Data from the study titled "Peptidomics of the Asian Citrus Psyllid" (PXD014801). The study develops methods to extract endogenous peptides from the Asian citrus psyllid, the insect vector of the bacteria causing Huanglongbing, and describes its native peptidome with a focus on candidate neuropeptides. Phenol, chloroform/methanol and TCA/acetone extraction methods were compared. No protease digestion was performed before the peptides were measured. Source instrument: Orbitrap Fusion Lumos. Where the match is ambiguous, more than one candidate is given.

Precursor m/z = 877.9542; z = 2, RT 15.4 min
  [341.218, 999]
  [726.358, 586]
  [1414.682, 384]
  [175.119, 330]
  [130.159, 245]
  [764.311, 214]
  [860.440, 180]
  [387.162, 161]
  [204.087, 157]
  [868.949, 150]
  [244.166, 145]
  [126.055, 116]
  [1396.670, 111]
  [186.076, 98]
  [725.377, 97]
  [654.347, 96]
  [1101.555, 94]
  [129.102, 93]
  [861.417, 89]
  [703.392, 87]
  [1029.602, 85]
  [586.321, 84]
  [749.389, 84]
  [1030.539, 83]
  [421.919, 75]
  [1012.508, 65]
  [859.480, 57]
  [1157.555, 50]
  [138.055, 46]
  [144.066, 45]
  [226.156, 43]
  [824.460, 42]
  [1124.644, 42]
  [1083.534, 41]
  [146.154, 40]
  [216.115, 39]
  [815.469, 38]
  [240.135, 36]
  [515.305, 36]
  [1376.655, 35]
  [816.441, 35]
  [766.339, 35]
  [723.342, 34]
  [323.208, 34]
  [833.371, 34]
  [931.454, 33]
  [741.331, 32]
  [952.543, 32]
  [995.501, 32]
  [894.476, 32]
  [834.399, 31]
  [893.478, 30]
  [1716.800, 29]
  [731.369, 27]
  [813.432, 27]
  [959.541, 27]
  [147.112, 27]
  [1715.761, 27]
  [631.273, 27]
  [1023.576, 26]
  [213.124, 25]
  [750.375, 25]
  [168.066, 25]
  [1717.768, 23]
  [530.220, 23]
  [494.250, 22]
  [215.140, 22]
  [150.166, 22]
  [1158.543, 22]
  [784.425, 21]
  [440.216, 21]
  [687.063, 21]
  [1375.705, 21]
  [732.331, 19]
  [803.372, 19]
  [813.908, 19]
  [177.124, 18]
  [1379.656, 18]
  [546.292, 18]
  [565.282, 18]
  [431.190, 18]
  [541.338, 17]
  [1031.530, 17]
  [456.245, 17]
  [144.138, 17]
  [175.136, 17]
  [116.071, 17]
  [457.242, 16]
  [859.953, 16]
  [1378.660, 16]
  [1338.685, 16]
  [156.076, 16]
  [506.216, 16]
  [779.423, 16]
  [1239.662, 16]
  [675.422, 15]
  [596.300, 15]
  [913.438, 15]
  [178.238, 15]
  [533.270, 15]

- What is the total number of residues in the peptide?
  A total of 17 residues.

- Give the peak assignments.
  147.112 = y1, 244.166 = y2, 341.218 = y3, 456.245 = y4, 654.347 = y6, 725.377 = y7, 824.460 = y8, 952.543 = y9, 1023.576 = y10, 1124.644 = y11, 1239.662 = y12, 749.389 = y15²⁺, 813.432 = y16²⁺, 631.273 = b6, 931.454 = b9, 1101.555 = b11, 1414.682 = b14, 129.102 = y1-H2O, 226.156 = y2-H2O, 323.208 = y3-H2O, 240.135 = b2-H2O, 913.438 = b9-H2O, 1012.508 = b10-H2O, 1083.534 = b11-H2O, 1396.670 = b14-H2O, 868.949 = parent-H2O²⁺

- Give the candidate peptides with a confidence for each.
  EKGSNDTAKVAPTDPPK
Confidence in the match: 0.99

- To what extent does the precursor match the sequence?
  The mass error is +5.2 ppm, as the calculated m/z is 877.9496.

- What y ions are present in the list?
  y1, y2, y3, y4, y6, y7, y8, y9, y10, y11, y12, y15 and y16.

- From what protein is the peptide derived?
  Ribosome-binding protein 1-like (LOC113465340, A0A3Q0IXA3), residues 199 to 215.

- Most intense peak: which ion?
  The peak at m/z 341.218 is y3: the last 3 residues (PPK), charge 1+.